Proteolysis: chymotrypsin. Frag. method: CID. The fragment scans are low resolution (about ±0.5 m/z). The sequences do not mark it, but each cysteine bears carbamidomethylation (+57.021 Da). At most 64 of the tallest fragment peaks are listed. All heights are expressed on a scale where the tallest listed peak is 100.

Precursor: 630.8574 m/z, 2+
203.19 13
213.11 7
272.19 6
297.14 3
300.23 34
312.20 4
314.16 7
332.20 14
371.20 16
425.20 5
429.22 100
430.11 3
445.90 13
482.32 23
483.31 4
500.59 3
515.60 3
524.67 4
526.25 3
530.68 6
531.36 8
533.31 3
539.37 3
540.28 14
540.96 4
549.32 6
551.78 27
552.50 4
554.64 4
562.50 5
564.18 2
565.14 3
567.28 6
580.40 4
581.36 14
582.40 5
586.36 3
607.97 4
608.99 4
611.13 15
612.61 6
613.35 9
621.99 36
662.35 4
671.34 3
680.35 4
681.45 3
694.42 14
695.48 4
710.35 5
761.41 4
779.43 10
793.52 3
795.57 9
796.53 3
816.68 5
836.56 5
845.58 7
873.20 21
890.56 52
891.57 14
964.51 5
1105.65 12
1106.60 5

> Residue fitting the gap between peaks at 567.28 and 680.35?
The separation is 113.07, consistent with leucine or isoleucine (L/I) at residue mass 113.08.

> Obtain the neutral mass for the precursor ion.
1259.700 Da = 2 × (m/z − 1.00728).

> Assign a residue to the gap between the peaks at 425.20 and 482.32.
The gap comes to 57.12. The residue that fits is glycine (G), residue mass 57.02.

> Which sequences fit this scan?
#1 TGPDPVLVGRLH (confidence 99%)

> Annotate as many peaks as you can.
890.56  y8
621.99  precursor-H2O²⁺
551.78  y10²⁺
482.32  y4
371.20  b4
891.57  y8 isotope
694.42  y6
581.36  y5
445.90  y8²⁺
1105.65  b11
779.43  b8
567.28  b6
549.32  b6-H2O
836.56  b9
582.40  y5 isotope
425.20  y3
964.51  a10
1106.60  b11 isotope
580.40  y11²⁺
680.35  b7
761.41  b8-H2O
483.31  y4 isotope
662.35  b7-H2O
695.48  y6 isotope
793.52  y7

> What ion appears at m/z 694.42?
The ion observed at m/z 694.42 is y6. It represents the last 6 residues (LVGRLH), charge 1+.

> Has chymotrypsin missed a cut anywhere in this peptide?
missed=2; after L7 and L11.